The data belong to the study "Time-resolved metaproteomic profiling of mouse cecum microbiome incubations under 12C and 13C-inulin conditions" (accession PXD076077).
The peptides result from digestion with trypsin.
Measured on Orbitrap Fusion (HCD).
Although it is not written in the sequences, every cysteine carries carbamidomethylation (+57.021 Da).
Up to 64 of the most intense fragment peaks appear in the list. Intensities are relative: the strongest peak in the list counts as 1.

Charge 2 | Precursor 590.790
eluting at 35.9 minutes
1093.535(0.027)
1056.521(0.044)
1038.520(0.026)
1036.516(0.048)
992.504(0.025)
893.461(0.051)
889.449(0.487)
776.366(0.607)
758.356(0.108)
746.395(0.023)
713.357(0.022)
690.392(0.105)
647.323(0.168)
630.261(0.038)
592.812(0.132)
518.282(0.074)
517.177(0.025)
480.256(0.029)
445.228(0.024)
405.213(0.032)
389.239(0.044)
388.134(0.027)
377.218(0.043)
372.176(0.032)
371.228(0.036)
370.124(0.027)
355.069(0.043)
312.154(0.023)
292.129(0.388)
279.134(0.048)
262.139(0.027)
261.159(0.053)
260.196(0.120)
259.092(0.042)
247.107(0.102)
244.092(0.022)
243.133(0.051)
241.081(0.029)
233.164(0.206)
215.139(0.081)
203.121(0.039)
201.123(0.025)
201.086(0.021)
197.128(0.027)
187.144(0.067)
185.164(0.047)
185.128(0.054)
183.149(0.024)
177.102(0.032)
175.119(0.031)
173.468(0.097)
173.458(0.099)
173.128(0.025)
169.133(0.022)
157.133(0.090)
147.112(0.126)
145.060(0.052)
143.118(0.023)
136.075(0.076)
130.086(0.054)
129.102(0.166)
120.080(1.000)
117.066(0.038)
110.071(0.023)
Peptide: QYLEEEELK
Certainty: favoured, 75%
Identified fragments:
129.102: y_1-H2O
130.086: y_1-NH3
136.075: Imm-Y
147.112: y_1
215.139: LE-CO internal
241.081: EE-H2O internal
243.133: LE internal
259.092: EE internal
260.196: y_2
292.129: b_2
370.124: EEE-H2O internal
371.228: y_3-H2O
372.176: LEE internal
377.218: a_3
388.134: EEE internal
389.239: y_3
405.213: b_3
445.228: y_7(2+)
517.177: EEEE internal
518.282: y_4
647.323: y_5
758.356: y_6-H2O
776.366: y_6
889.449: y_7